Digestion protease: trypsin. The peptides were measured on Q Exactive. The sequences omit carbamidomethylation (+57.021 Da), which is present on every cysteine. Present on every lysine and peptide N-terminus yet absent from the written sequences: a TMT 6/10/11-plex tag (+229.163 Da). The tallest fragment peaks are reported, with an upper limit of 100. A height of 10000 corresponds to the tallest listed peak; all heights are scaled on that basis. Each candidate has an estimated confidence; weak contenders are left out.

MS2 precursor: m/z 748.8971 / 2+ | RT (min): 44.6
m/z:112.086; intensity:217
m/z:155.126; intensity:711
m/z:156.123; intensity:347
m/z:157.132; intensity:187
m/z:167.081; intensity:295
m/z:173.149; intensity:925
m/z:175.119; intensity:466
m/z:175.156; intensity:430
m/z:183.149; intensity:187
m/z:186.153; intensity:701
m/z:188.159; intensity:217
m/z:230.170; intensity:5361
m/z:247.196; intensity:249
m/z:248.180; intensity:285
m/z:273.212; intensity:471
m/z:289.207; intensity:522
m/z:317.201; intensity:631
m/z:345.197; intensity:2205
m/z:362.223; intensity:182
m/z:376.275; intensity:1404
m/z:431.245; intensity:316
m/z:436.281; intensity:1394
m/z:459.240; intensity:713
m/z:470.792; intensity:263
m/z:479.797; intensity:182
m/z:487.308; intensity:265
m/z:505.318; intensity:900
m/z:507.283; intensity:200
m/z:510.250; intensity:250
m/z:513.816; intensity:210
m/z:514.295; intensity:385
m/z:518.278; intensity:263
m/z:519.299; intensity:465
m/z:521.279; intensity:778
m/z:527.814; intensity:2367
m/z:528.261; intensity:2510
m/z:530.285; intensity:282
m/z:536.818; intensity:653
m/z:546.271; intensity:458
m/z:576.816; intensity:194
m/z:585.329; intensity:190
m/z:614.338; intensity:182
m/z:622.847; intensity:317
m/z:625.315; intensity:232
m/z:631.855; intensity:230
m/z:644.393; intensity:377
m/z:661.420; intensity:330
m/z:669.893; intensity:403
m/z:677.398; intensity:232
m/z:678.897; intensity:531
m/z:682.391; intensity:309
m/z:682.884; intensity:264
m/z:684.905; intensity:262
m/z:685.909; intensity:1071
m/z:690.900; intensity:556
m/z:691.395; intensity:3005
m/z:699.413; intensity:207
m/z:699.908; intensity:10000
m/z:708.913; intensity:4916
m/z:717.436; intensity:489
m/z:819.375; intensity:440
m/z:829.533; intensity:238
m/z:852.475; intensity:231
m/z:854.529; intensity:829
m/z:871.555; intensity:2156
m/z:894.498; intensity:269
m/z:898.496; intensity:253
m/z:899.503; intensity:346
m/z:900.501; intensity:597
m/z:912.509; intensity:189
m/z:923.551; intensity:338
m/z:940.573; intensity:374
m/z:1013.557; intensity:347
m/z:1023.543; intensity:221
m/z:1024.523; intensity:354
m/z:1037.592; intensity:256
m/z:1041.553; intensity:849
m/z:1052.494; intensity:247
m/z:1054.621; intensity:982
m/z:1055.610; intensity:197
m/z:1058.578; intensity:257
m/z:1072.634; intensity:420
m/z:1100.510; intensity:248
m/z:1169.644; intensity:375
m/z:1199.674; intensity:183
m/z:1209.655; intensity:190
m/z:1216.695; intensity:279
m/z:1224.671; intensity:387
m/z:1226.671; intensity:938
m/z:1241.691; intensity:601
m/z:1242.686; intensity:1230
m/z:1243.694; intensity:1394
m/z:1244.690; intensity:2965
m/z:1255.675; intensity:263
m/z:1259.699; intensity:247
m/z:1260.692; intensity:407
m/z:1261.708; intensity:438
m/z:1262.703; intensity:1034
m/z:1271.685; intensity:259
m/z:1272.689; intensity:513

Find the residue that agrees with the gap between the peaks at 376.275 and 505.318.
Gap of 129.043 observed, consistent with residue mass 129.043 for glutamate (E).

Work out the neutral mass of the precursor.
A neutral mass of 1495.780 Da follows from (m/z − 1.00728) × 2.

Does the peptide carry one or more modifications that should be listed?
Yes, it has phosphorylation on S3.

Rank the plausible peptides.
1. DNS(+79.97)PLREK (0.99)

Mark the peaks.
R-17 immonium 112.086
tag ion 230.170
a1 317.201
b1 345.197
y1 376.275
a2 431.245
y5^2+ 436.281
b2 459.240
y6-98^2+ 470.792
y2-18 487.308
y2 505.318
y7-98^2+ 527.814
b3-98 528.261
b4-98 625.315
y3-17 644.393
y3 661.420
parent-98^2+ 699.908
y5-17 854.529
y5 871.555
b6-98 894.498
y6-98 940.573
b7-98 1023.543
y7-98 1054.621

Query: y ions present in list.
y1, y2, y3 and y5.

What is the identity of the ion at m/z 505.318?
m/z 505.318 is identified as y2, representing the last 2 residues (EK), charge 1+.

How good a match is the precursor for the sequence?
Expected m/z 748.8974; deviation -0.3 ppm.